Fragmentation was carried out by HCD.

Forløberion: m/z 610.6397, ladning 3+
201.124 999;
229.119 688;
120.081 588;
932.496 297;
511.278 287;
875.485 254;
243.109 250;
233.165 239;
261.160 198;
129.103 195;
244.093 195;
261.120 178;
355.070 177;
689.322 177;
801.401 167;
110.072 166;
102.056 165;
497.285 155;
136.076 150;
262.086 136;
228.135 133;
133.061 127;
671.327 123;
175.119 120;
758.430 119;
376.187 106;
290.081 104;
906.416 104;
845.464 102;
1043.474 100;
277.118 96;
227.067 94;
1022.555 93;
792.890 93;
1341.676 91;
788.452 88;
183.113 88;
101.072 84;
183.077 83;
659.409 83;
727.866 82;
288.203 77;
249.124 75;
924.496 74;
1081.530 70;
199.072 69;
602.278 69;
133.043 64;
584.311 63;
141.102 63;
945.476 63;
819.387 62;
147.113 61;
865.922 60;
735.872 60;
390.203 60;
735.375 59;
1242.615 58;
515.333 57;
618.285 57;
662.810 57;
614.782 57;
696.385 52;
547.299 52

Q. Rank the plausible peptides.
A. VEFLLNAHSSKDEVQN 99%

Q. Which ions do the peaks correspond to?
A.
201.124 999 a2;
229.119 688 b2;
120.081 588 Imm-F;
932.496 297 unknown;
511.278 287 unknown;
875.485 254 unknown;
243.109 250 y2-H2O;
233.165 239 internal-FL-CO;
261.160 198 internal-FL;
129.103 195 unknown;
244.093 195 y2-NH3;
261.120 178 y2;
355.070 177 unknown;
689.322 177 unknown;
801.401 167 y14++;
110.072 166 Imm-H;
102.056 165 Imm-E;
497.285 155 unknown;
136.076 150 unknown;
262.086 136 unknown;
228.135 133 internal-LN;
133.061 127 y1;
671.327 123 y12++;
175.119 120 unknown;
758.430 119 unknown;
376.187 106 b3;
290.081 104 unknown;
906.416 104 y8;
845.464 102 unknown;
1043.474 100 y9;
277.118 96 internal-EF;
227.067 94 unknown;
1022.555 93 unknown;
792.890 93 y14-NH3++;
1341.676 91 b12;
788.452 88 unknown;
183.113 88 unknown;
101.072 84 Imm-Q;
183.077 83 unknown;
659.409 83 unknown;
727.866 82 y13++;
288.203 77 unknown;
249.124 75 internal-EF-CO;
924.496 74 b8;
1081.530 70 b10-NH3;
199.072 69 unknown;
602.278 69 unknown;
133.043 64 unknown;
584.311 63 unknown;
141.102 63 unknown;
945.476 63 unknown;
819.387 62 y7;
147.113 61 unknown;
865.922 60 y15++;
735.872 60 b13++;
390.203 60 internal-EFL;
735.375 59 unknown;
1242.615 58 unknown;
515.333 57 unknown;
618.285 57 unknown;
662.810 57 y12-NH3++;
614.782 57 y11++;
696.385 52 unknown;
547.299 52 unknown